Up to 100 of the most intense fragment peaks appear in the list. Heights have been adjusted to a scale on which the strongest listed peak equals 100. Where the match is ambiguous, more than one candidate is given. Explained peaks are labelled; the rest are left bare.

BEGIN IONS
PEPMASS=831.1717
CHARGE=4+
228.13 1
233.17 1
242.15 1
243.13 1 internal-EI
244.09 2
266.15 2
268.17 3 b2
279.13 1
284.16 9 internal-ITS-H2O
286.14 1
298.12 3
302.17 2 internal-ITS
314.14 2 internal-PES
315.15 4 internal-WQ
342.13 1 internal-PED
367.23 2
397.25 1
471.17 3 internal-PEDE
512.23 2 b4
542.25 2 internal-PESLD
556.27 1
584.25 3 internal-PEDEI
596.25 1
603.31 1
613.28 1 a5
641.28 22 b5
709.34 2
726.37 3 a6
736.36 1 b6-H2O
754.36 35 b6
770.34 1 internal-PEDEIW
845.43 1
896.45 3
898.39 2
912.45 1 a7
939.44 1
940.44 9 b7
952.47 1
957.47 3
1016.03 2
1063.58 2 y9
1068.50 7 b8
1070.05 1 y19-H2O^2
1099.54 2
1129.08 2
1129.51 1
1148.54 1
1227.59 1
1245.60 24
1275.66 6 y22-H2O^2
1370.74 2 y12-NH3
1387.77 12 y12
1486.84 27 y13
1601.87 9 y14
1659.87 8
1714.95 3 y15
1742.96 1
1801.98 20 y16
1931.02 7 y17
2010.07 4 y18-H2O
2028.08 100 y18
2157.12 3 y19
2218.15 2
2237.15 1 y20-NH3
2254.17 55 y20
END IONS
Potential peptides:
1. (+57.02)-IPEDEIWQPEPESLDVPARPITSTFLER (confidence 75%)

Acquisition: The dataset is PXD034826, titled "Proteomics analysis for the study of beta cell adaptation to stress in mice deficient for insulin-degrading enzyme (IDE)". The origin of the sample is Mus musculus. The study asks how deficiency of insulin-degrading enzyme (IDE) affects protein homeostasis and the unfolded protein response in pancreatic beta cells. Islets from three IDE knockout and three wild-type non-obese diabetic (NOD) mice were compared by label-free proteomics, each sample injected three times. Sample conditions: strain: NOD; material: pancreatic islets. Protein digestion was performed with trypsin. Acquired on timsTOF. These are deconvoluted peaks, so an ion of higher charge, the precursor included, can appear at its 1+ m/z.